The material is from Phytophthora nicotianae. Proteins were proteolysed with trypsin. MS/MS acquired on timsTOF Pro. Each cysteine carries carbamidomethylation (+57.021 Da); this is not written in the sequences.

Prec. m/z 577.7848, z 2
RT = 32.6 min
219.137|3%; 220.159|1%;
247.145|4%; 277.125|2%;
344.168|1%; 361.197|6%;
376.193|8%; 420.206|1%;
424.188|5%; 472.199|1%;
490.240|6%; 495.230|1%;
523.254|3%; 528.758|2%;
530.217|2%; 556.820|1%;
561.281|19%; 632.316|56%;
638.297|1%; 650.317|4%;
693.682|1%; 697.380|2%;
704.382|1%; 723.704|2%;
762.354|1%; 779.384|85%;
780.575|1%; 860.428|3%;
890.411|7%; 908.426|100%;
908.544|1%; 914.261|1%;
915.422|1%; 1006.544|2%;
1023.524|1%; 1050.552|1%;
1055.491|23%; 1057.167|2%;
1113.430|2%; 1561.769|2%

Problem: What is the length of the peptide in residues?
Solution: Its length is 9 residues.

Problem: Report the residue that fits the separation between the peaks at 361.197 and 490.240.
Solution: A residue mass of 129.043, that of glutamate (E), matches the observed gap of 129.043.

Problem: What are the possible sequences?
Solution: {"VFEFAAEWR": 0.99}

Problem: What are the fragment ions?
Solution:
m/z 247.145: b2
m/z 344.168: y2-NH3
m/z 361.197: y2
m/z 376.193: b3
m/z 424.188: int. FEF
m/z 490.240: y3
m/z 523.254: b4
m/z 561.281: y4
m/z 632.316: y5
m/z 762.354: y6-NH3
m/z 779.384: y6
m/z 890.411: y7-H2O
m/z 908.426: y7
m/z 1055.491: y8

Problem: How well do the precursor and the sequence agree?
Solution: The m/z should be 577.7851 in theory, so the error is -0.5 ppm.